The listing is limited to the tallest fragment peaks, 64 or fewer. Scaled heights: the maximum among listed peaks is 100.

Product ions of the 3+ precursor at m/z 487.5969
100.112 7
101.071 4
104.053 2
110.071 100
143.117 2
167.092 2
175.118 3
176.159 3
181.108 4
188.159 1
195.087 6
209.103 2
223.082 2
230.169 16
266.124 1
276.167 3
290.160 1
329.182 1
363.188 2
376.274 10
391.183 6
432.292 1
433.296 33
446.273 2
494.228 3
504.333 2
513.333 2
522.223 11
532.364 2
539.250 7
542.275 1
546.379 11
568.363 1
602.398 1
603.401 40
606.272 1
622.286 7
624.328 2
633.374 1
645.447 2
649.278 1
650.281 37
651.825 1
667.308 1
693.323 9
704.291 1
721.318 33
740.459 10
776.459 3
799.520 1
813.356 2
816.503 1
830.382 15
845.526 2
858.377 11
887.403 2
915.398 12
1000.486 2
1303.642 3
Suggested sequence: (tmt)-C(cam)MQ(deam)AHGIGK(tmt)
Estimated confidence: 45%
Other candidates: n/a
Interpreted peaks:
imm(M): 104.053
imm(H): 110.071
int. HG-CO: 167.092
int. AH-CO: 181.108
int. HG: 195.087
int. AH: 209.103
tag ion: 230.169
int. AHG: 266.124
y1: 376.274
y2: 433.296
y3: 546.379
y4: 603.401
a3: 622.286
b3: 650.281
a4: 693.323
b4-NH3: 704.291
b4: 721.318
y5: 740.459
a5: 830.382
b5: 858.377
a6: 887.403
b6: 915.398

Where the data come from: The sample material stems from Nematostella vectensis. Conditions of this sample: material: decellularized mesoglea (extracellular matrix). The enzyme used for digestion was trypsin. MS/MS acquired on Q Exactive.